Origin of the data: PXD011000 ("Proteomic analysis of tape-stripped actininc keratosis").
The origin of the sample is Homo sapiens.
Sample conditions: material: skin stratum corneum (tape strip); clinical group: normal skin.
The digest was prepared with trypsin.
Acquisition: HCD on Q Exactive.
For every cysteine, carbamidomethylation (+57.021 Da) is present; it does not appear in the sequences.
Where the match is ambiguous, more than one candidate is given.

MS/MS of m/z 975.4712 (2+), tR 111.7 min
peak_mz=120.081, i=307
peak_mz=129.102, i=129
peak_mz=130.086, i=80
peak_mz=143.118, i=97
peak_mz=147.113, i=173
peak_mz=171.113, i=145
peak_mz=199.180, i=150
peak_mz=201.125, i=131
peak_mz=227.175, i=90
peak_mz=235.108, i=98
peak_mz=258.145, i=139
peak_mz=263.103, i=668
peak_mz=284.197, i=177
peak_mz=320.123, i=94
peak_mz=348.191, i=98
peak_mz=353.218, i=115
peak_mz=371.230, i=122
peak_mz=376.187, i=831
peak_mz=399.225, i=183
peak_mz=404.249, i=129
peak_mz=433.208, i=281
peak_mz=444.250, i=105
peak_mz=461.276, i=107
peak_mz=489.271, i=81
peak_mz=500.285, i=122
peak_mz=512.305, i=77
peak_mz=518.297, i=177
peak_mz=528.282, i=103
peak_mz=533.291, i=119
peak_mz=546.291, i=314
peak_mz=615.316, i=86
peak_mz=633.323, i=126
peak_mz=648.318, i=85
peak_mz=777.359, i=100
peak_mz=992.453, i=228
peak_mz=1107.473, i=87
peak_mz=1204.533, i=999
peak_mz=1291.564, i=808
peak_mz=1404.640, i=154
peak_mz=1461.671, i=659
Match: FDIIGLSPDSQEDESGIK 0.99
Modified residues: none
Formula: C84H132N20O33
Monoisotopic mass: 1948.9266 Da
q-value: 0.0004
Protein match: Acyl-protein thioesterase 1 (LYPLA1, O75608)
Position in protein: 73-90
Organism: Homo sapiens
Measured neutral mass: 1948.928 Da
Termini: one end was not made by the enzyme
Stretches of unproven order: F1-D2, S10-Q11, S15-I17
Assignments:
peak_mz=120.081, i=307, assignment=imm. F
peak_mz=129.102, i=129, assignment=y1-H2O
peak_mz=130.086, i=80, assignment=y1-NH3
peak_mz=143.118, i=97, assignment=int(IG-CO)
peak_mz=147.113, i=173, assignment=y1
peak_mz=171.113, i=145, assignment=int(IG)
peak_mz=199.180, i=150, assignment=int(II-CO)
peak_mz=201.125, i=131, assignment=int(LS)
peak_mz=227.175, i=90, assignment=int(II)
peak_mz=235.108, i=98, assignment=a2
peak_mz=258.145, i=139, assignment=int(GLS)
peak_mz=263.103, i=668, assignment=b2
peak_mz=284.197, i=177, assignment=int(IIG)
peak_mz=320.123, i=94, assignment=none
peak_mz=348.191, i=98, assignment=a3
peak_mz=353.218, i=115, assignment=none
peak_mz=371.230, i=122, assignment=int(IGLS)
peak_mz=376.187, i=831, assignment=b3
peak_mz=399.225, i=183, assignment=int(DIIG)
peak_mz=404.249, i=129, assignment=y4
peak_mz=433.208, i=281, assignment=none
peak_mz=444.250, i=105, assignment=none
peak_mz=461.276, i=107, assignment=a4
peak_mz=489.271, i=81, assignment=b4
peak_mz=500.285, i=122, assignment=none
peak_mz=512.305, i=77, assignment=none
peak_mz=518.297, i=177, assignment=a5
peak_mz=528.282, i=103, assignment=b5-H2O
peak_mz=533.291, i=119, assignment=y5
peak_mz=546.291, i=314, assignment=b5
peak_mz=615.316, i=86, assignment=none
peak_mz=633.323, i=126, assignment=none
peak_mz=648.318, i=85, assignment=y6
peak_mz=777.359, i=100, assignment=y7
peak_mz=992.453, i=228, assignment=y9
peak_mz=1107.473, i=87, assignment=y10
peak_mz=1204.533, i=999, assignment=y11
peak_mz=1291.564, i=808, assignment=y12
peak_mz=1404.640, i=154, assignment=y13
peak_mz=1461.671, i=659, assignment=y14